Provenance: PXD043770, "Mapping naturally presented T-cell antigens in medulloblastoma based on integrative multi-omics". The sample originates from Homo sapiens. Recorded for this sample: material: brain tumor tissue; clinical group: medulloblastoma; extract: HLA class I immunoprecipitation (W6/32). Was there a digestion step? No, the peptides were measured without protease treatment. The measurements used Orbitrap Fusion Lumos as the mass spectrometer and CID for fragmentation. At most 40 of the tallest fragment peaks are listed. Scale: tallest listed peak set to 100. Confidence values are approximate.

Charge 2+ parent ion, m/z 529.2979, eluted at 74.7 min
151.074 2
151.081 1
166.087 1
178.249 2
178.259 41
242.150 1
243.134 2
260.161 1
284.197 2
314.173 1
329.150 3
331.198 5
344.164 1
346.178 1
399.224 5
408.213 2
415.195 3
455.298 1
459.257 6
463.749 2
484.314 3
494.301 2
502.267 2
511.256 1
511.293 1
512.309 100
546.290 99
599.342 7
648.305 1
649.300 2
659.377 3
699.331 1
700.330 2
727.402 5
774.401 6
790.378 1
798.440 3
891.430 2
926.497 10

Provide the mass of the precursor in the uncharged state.
In daltons, 1056.581, from (m/z − 1.00728) × 2.

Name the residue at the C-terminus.
L/I, leucine or isoleucine.

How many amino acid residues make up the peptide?
Its length is 10 residues.

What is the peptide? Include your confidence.
GLIDISQAQL
ID confidence: 99%

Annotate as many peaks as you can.
242.150: y2-H2O
243.134: y2-NH3
260.161: y2
284.197: b3
314.173: y3-NH3
331.198: y3
399.224: b4
415.195: internal SQAQ
459.257: y4
484.314: a5
494.301: b5-H2O
512.309: b5
546.290: y5
599.342: b6
659.377: y6
727.402: b7
774.401: y7
798.440: b8
926.497: b9

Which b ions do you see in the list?
b3, b4, b5, b6, b7, b8 and b9.

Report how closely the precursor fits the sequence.
Since the calculated m/z is 529.2980, the error works out to -0.3 ppm.